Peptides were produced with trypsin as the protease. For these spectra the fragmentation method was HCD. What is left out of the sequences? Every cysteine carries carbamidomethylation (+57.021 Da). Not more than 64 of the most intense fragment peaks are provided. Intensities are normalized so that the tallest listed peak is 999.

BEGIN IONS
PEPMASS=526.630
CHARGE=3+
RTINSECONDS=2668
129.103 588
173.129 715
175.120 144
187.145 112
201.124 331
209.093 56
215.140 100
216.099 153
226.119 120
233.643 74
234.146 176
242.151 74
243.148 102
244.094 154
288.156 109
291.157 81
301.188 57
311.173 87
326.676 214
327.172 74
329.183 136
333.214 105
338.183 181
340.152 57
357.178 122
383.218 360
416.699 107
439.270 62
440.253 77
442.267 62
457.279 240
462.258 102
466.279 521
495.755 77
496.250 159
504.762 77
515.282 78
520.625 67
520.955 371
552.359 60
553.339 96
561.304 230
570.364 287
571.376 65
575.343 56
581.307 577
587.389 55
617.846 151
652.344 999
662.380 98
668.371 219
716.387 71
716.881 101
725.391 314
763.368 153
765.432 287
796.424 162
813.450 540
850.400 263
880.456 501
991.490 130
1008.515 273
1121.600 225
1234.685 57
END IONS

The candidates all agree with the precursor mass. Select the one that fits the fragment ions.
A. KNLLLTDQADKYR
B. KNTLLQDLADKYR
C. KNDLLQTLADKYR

B fits best. Ion types: b and y; matched: 11 for A, 23 for B and 14 for C.

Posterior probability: 0.99
Assigned peaks: 175.120 = y1, 187.145 = internal-TL-CO, 215.140 = internal-TL, 216.099 = internal-NT, 226.119 = b2-NH3, 233.643 = y3++, 242.151 = internal-LQ, 243.148 = b2, 244.094 = internal-QD, 291.157 = y4++, 311.173 = internal-NTL-H2O, 326.676 = y5++, 329.183 = internal-NTL, 338.183 = y2, 357.178 = internal-LQD, 383.218 = y6++, 439.270 = b4-H2O, 440.253 = b4-NH3, 442.267 = internal-NTLL, 457.279 = b4, 466.279 = y3, 495.755 = y8-H2O++, 496.250 = y8-NH3++, 504.762 = y8++, 520.625 = precursor-H2O+++, 520.955 = precursor-NH3+++, 553.339 = b5-NH3, 561.304 = y9++, 570.364 = b5, 581.307 = y4, 617.846 = y10++, 652.344 = y5, 668.371 = y11++, 716.387 = y12-H2O++, 716.881 = y12-NH3++, 725.391 = y12++, 765.432 = y6, 796.424 = b7-NH3, 813.450 = b7, 880.456 = y7, 991.490 = y8-NH3, 1008.515 = y8, 1121.600 = y9, 1234.685 = y10